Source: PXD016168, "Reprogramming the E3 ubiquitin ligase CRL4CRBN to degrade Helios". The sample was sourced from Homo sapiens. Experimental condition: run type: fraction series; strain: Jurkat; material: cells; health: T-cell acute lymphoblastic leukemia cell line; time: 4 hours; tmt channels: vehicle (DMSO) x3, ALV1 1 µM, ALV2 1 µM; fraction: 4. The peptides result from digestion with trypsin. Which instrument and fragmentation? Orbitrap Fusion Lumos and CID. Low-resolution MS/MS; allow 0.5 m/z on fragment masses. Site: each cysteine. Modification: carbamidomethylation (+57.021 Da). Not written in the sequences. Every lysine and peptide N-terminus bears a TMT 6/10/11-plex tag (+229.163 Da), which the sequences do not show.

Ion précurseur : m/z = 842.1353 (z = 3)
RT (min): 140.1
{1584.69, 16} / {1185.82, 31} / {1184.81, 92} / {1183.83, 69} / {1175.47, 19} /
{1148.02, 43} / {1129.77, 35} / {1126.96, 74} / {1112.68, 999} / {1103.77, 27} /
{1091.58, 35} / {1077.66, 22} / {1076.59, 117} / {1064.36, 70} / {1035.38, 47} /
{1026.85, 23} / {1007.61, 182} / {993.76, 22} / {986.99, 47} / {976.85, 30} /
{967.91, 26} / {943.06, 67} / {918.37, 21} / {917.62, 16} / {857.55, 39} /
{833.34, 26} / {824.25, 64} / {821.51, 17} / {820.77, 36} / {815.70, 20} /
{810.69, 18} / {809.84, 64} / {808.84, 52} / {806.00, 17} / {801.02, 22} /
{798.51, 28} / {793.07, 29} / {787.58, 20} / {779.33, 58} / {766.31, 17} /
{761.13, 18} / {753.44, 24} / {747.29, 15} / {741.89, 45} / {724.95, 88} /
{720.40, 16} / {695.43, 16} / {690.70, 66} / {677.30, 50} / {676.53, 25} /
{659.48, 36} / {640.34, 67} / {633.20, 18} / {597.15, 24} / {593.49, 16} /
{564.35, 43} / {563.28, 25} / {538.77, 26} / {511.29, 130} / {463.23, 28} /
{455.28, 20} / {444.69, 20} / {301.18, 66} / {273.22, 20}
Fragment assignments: 1112.68 [y22++], 1007.61 [b18++], 511.29 [y5], 1076.59 [y10], 724.95 [b13++], 1064.36 [y21++], 943.06 [b17++], 640.34 [y6], 301.18 [b1], 809.84 [y15++], 986.99 [y19++], 538.77 [y10++], 1077.66 [y10 13C], 273.22 [a1], 455.28 [b3]
Top hit: APGPPLGSMAALRPPLEEPAAPR
Probability: 99%
Other possibilities: nothing close
Modifications: only the fixed ones
Formula: C110[13C]4H187N30[15N]O31S
Theoretical neutral mass: 2523.3835 Da
Cleavages seen: 8 of 22